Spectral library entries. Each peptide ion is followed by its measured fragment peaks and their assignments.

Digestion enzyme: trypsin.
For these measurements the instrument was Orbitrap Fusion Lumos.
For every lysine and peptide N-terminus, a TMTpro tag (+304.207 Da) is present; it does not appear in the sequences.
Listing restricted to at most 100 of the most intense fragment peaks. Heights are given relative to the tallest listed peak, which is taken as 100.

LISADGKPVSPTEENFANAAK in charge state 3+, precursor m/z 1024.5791
209.603	5	?
226.822	100	?
230.169	38	?
233.185	6	?
243.410	5	?
249.223	5	?
258.135	5	?
267.635	4	?
305.214	28	cleaved tag
388.286	12	?
390.301	15	a1
418.298	54	b1
424.445	4	?
444.591	4	?
450.319	4	?
451.319	60	y1
490.329	12	int. GK
522.357	45	y2
531.380	36	b2
593.393	31	y3
600.782	4	?
618.411	11	b3
633.407	8	?
647.403	69	b7++
689.446	12	b4
695.929	7	b8++
707.436	50	y4
731.465	14	?
731.965	17	?
745.468	28	b9++
778.474	39	y5
779.974	16	b10-H2O++
788.979	34	b10++
804.478	68	b5
861.496	7	b6
871.686	5	?
876.510	12	?
878.525	10	?
888.029	9	b12++
925.541	18	y6
952.552	11	b13++
959.544	6	?
1017.570	16	?
1018.903	24	precursor-NH3+++
1039.582	13	y7
1074.092	15	b15++
1134.126	10	?
1135.131	28	?
1136.668	12	?
1138.677	10	?
1139.675	14	?
1147.626	8	b16++
1148.123	16	b16++ M+1
1168.620	15	y8
1183.646	16	?
1240.663	10	?
1271.669	10	?
1276.190	10	?
1293.803	37	b7
1311.696	6	?
1384.746	7	?
1450.285	17	?
1456.301	26	?
1458.305	27	?
1495.760	27	y11
1582.784	20	y12
1593.492	5	?
1778.923	23	y14
1779.915	28	y14 M+1
2979.406	7	?
2981.383	10	?
2982.082	11	?
ID confidence: 0.99

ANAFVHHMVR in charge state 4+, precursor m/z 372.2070
110.071	36	Imm-H
120.081	36	Imm-F
166.061	10	?
175.119	12	y1
188.630	8	?
209.139	6	int. VH-CO
220.108	7	?
226.822	16	?
237.134	18	int. VH
258.659	9	?
269.107	7	int. HM
271.647	27	y4++
285.009	28	?
286.009	68	?
299.061	14	?
300.062	47	?
302.059	7	?
305.214	57	cleaved tag
340.176	69	y5++
348.256	14	a1
355.069	8	?
356.070	88	?
376.251	54	b1
389.711	20	y6++
405.227	34	y3
406.166	2	int. HHM
445.273	2	?
462.301	4	a2
463.245	7	y7++
489.291	2	?
490.294	34	b2
498.763	4	y8++
505.232	2	int. VHHM
507.248	1	?
525.260	11	y4-NH3
533.336	3	a3
542.286	100	y4
544.303	3	b3-NH3
552.268	2	?
561.331	9	b3
582.355	1	?
600.420	1	?
662.320	2	y5-NH3
663.377	3	?
679.345	29	y5
689.319	1	?
691.379	4	b4-NH3
692.373	2	?
745.351	2	?
778.415	5	y6
788.399	4	?
925.486	2	y7
1013.012	1	?
1155.741	2	?
ID confidence: 0.99

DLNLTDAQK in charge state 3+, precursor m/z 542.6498
136.076	22	?
210.205	5	?
217.081	8	?
226.813	49	?
226.829	66	?
234.637	7	?
269.102	5	?
305.215	20	cleaved tag
345.174	7	?
348.254	7	?
357.197	5	?
362.236	7	?
380.727	6	?
388.289	7	?
413.734	9	?
420.241	68	b1
433.272	25	?
451.320	100	y1
456.763	8	?
504.310	21	?
522.356	13	?
532.346	8	?
533.325	21	b2
562.354	19	y2-NH3
579.377	16	y2
591.294	10	?
598.283	12	?
603.376	11	?
609.387	28	?
646.371	13	?
647.368	87	b3
661.404	13	?
662.405	40	?
663.408	64	?
677.426	25	?
732.463	11	?
745.491	13	?
755.445	7	?
760.452	21	b4
765.441	14	y4
772.449	20	?
922.507	26	?
926.511	13	?
927.532	10	?
928.528	13	?
976.525	7	b6
1448.176	6	?
1523.501	6	?
1558.460	6	?
ID confidence: 0.99

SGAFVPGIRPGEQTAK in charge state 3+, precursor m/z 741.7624
226.822	17	?
230.170	12	?
232.176	1	?
276.133	2	int. GAF
305.213	7	cleaved tag
311.681	1	?
320.683	1	?
364.252	2	a1
388.287	3	?
392.245	8	b1
407.240	6	?
412.181	1	int. PGEQ
424.266	1	int. PGIR
449.268	3	b2
451.320	8	y1
475.284	1	?
491.261	1	?
492.308	2	a3
493.292	5	?
517.792	3	y7++
520.305	8	b3
522.356	6	y2
577.307	1	?
584.327	1	?
587.832	1	?
595.353	7	b9++
609.309	1	?
623.406	5	y3
639.374	3	a4
640.362	7	?
653.684	2	?
667.372	19	b4
667.440	1	?
729.422	9	y11++
736.093	7	precursor-NH3+++
736.914	4	b12++
766.440	27	b5
851.466	2	b14++
852.485	3	y13++
886.985	3	b15++
888.004	2	y14++
895.989	3	?
896.484	7	?
916.520	5	y15++
920.516	3	b7
960.037	4	?
979.519	3	?
980.018	8	?
997.557	6	?
998.060	13	?
1031.573	21	?
1032.073	33	?
1033.575	46	?
1034.077	100	?
1115.517	6	?
1172.676	2	b9-NH3
1189.693	1	b9
1190.686	2	y8
1285.684	1	?
1286.708	1	?
1296.700	2	?
1300.710	3	?
1301.713	4	?
1302.713	5	?
1318.710	1	?
1330.722	1	?
1401.787	1	?
1440.819	3	y11-NH3
1457.835	12	y11
1547.850	1	?
1549.854	2	?
1617.834	1	?
1634.857	1	?
1674.916	2	?
1676.906	2	?
1704.974	1	?
1761.923	2	?
1764.943	2	?
1803.916	3	?
1837.990	3	?
1892.003	2	?
1894.006	2	?
1901.003	6	?
1902.004	9	?
1909.018	14	?
1910.021	23	?
1913.031	17	?
ID confidence: 0.99

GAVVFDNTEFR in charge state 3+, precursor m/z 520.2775
120.081	36	Imm-F
149.045	5	?
167.055	9	?
175.119	8	y1
225.043	3	?
226.822	23	?
230.077	3	int. DN
235.108	3	int. FD-CO
239.095	4	?
263.102	3	int. FD
281.051	5	?
282.050	5	?
299.061	26	?
300.062	33	?
305.159	5	y2-NH3
313.114	2	?
322.187	18	y2
344.975	8	?
345.976	11	?
356.070	5	?
359.028	6	?
360.028	10	?
362.235	9	b1
405.278	11	a2
415.036	2	?
416.036	11	?
420.240	7	?
421.244	8	?
432.272	3	?
433.273	67	b2
451.228	5	y3
492.310	5	?
504.347	20	a3
531.336	7	?
532.341	100	b3
534.267	1	y4-H2O
552.278	9	y4
567.308	2	?
603.416	5	a4
624.332	6	?
631.409	39	b4
648.306	5	y5-H2O
649.292	8	y5-NH3
666.320	30	y5
683.367	3	?
693.352	7	?
711.362	12	?
745.289	2	?
746.305	1	?
763.335	5	y6-H2O
764.318	11	y6-NH3
778.476	2	b5
781.346	33	y6
883.714	1	?
892.389	1	?
893.504	2	b6
910.408	3	y7-H2O
911.391	8	y7-NH3
925.456	3	?
928.414	34	y7
1027.486	3	y8
ID confidence: 0.99